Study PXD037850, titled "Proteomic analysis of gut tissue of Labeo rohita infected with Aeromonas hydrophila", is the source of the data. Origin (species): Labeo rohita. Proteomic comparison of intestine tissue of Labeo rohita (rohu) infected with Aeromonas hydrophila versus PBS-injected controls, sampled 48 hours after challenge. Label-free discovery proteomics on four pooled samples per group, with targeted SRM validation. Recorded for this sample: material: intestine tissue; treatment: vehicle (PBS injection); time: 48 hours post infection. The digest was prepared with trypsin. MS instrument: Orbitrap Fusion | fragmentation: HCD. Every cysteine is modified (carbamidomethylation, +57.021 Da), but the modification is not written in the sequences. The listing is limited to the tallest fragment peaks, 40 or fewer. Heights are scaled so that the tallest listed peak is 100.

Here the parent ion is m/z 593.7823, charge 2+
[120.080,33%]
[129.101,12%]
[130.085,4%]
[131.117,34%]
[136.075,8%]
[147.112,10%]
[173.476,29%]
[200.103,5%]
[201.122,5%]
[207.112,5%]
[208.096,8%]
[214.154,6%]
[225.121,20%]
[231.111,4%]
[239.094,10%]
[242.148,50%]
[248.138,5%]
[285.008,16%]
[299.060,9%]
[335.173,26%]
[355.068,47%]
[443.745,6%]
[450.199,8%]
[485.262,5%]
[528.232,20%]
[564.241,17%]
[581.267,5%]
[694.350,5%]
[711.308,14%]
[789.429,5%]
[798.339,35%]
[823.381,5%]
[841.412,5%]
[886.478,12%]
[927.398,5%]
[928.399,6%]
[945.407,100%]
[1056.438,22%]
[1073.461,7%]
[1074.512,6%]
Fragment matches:
y1 147.112
y3 335.173
y4 450.199
y5 564.241
y6 711.308
y7 798.339
y8 945.407
y9 1073.461
b2 242.148
y1-H2O 129.101
y1-NH3 130.085
y8-H2O 927.398
y9-NH3 1056.438
y9-H2O++ 528.232
b2-NH3 225.121
a2 214.154
Imm-F 120.080
Best match: IQFSFNDGMK (confident)
Modified residues: none | Monoisotopic mass: 1185.5488 Da | Precursor error: +1.0 ppm | Intensity explained: 61% | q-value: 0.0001 | Residues whose order the peaks leave open: G8-M9